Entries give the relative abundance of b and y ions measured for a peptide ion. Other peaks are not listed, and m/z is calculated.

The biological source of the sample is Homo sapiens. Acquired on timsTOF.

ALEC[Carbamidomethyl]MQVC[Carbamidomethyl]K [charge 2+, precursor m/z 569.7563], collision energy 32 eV
307.1435,"51" "y2"; 406.2119,"42" "y3"; 534.2704,"100" "y4"; 665.3109,"21" "y5"; 825.3416,"9" "y6"; 954.3842,"42" "y7"
1067.4683,"37" "y8"

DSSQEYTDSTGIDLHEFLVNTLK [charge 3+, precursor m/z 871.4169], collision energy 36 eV
418.1569,"38" "b4"; 547.1995,"51" "b5"; 574.3559,"100" "y5"; 664.8641,"46" "y11++"; 687.4399,"40" "y6"; 710.2628,"67" "b6"
749.9169,"47" "y13++"; 811.3104,"33" "b7"; 834.5084,"59" "y7"; 843.9567,"82" "y15++"; 901.4702,"74" "y16++"; 951.9940,"54" "y17++"
1013.3694,"56" "b9"; 1033.5256,"57" "y18++"; 1098.0470,"47" "y19++"; 1205.5923,"37" "y21++"

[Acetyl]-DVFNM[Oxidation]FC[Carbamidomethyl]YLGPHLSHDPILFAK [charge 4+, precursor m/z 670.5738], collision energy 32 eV
365.2183,"72" "y3"; 402.2367,"100" "y7++"; 478.3024,"41" "y4"; 591.3865,"33" "y5"; 688.4392,"32" "y6"; 770.3234,"24" "b12++"
772.9328,"64" "y14++"; 870.3815,"64" "b14++"; 934.4798,"44" "y16++"; 938.9109,"46" "b15++"; 940.5251,"50" "y8"; 1008.0140,"68" "y17++"
1027.5571,"37" "y9"

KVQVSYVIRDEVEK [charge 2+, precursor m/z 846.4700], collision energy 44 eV
276.1554,"88" "y2"; 356.2292,"100" "b3"; 455.2976,"94" "b4"; 504.2664,"75" "y4"; 542.3297,"85" "b5"; 619.2933,"81" "y5"
705.3930,"58" "b6"; 775.3945,"76" "y6"; 917.5455,"9" "b8"; 987.5469,"42" "y8"; 1150.6102,"94" "y9"; 1188.6736,"40" "b10"
1237.6423,"58" "y10"; 1336.7107,"9" "y11"

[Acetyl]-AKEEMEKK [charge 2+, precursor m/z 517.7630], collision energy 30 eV
242.1499,"47" "b2"; 371.1925,"30" "b3"; 404.2504,"50" "y3"; 500.2351,"41" "b4"; 535.2908,"32" "y4"; 631.2756,"18" "b5"
664.3334,"100" "y5"; 793.3760,"100" "y6"; 921.4710,"4" "y7"

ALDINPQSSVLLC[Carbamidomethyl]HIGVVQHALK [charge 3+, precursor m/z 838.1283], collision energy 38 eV
300.1554,"52" "b3"; 331.2340,"24" "y3"; 413.2395,"32" "b4"; 468.2929,"19" "y4"; 527.2824,"37" "b5"; 596.3515,"31" "y5"
624.3351,"12" "b6"; 695.4199,"14" "y6"; 744.4294,"45" "y13++"; 793.9636,"43" "y14++"; 837.4796,"19" "y15++"; 839.4258,"45" "b8"
851.5098,"23" "y8"; 880.9956,"57" "y16++"; 964.5938,"41" "y9"; 993.5513,"100" "y18++"; 1050.5728,"38" "y19++"; 1101.6527,"36" "y10"
1107.1147,"34" "y20++"; 1164.6283,"34" "y21++"

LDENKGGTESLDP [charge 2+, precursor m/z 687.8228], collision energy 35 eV
229.1183,"70" "b2"; 231.0975,"83" "y2"; 472.2038,"100" "b4"; 600.2988,"63" "b5"; 657.3203,"96" "b6"; 714.3417,"83" "b7"
718.3254,"63" "y7"; 775.3469,"55" "y8"; 815.3893,"49" "b8"; 903.4418,"73" "y9"; 944.4319,"66" "b9"; 1017.4847,"60" "y10"
1031.4640,"48" "b10"; 1144.5481,"54" "b11"; 1259.5750,"11" "b12"; 1261.5543,"24" "y12"

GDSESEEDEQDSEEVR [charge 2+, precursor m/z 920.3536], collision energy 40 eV
260.0877,"76" "b3"; 274.1874,"77" "y2"; 389.1303,"100" "b4"; 403.2299,"60" "y3"; 476.1623,"100" "b5"; 532.2725,"78" "y4"
605.2049,"23" "b6"; 619.3046,"90" "y5"; 734.2475,"30" "b7"; 734.3315,"59" "y6"; 849.2745,"38" "b8"; 862.3901,"67" "y7"
978.3171,"62" "b9"; 991.4327,"70" "y8"; 1106.4596,"12" "y9"; 1221.4026,"73" "b11"; 1235.5022,"43" "y10"; 1364.5448,"37" "y11"

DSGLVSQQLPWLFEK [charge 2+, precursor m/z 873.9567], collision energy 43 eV
260.0877,"34" "b3"; 276.1554,"24" "y2"; 373.1718,"50" "b4"; 423.2238,"100" "y3"; 472.2402,"56" "b5"; 536.3079,"30" "y4"
559.2722,"37" "b6"; 687.3308,"42" "b7"; 722.3872,"44" "y5"; 815.3893,"39" "b8"; 819.4399,"80" "y6"; 928.4734,"26" "b9"
932.5240,"34" "y7"; 1025.5262,"19" "b10"; 1060.5826,"25" "y8"; 1188.6411,"18" "y9"; 1275.6732,"29" "y10"; 1374.7416,"26" "y11"

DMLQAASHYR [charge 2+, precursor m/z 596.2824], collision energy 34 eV
247.0747,"25" "b2"; 338.1823,"21" "y2"; 360.1588,"26" "b3"; 475.2412,"8" "y3"; 559.2545,"36" "b5"; 562.2732,"36" "y4"
633.3104,"71" "y5"; 704.3475,"100" "y6"; 832.4060,"52" "y7"; 854.3825,"44" "b8"; 945.4901,"32" "y8"

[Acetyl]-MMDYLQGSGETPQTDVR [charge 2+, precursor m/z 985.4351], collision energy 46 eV
420.1258,"37" "b3"; 490.2620,"66" "y4"; 583.1891,"52" "b4"; 696.2731,"42" "b5"; 715.3734,"100" "y6"; 816.4210,"45" "y7"
824.3317,"25" "b6"; 881.3532,"17" "b7"; 945.4636,"22" "y8"; 1002.4850,"31" "y9"; 1089.5171,"30" "y10"; 1146.5386,"28" "y11"
1274.5972,"6" "y12"; 1387.6812,"20" "y13"

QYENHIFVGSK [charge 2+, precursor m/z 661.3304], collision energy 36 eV
291.1663,"69" "y3"; 390.2347,"20" "y4"; 537.3031,"21" "y5"; 650.3872,"65" "y6"; 672.2736,"30" "b5"; 785.3577,"21" "b6"
787.4461,"100" "y7"; 932.4261,"52" "b7"; 1030.5316,"40" "y9"; 1031.4945,"35" "b8"; 1193.5950,"43" "y10"